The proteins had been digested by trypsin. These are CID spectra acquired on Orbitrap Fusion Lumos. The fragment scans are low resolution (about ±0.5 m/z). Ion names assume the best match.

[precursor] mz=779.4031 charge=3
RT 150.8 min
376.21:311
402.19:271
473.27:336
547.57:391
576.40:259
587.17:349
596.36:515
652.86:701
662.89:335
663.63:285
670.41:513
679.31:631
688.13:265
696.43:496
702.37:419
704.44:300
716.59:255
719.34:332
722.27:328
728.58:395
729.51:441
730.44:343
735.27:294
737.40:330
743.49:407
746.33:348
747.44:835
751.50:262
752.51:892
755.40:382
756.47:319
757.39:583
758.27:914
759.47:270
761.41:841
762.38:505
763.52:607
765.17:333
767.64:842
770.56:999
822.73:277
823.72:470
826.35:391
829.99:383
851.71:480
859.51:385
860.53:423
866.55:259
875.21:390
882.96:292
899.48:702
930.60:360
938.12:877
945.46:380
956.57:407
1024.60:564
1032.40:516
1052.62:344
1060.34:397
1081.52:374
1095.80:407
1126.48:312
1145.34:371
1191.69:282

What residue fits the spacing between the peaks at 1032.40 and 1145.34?
The gap comes to 112.94. The residue that fits is leucine or isoleucine (L/I), residue mass 113.08.

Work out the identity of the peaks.
y4 = 402.19, y5 = 473.27, y7 = 587.17, y8 = 702.37, y10 = 945.46, y11 = 1032.40, y12 = 1145.34, y14 2+ = 719.34, b4 = 670.41, b7 = 899.48, b9 = 1191.69, b10 2+ = 652.86, b11 2+ = 696.43, b20 2+ = 1081.52, b14-H2O 2+ = 866.55

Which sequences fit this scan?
{"(tmt)-DLLVTGAYEISDQS(fo)GGAGGLR": "probable"}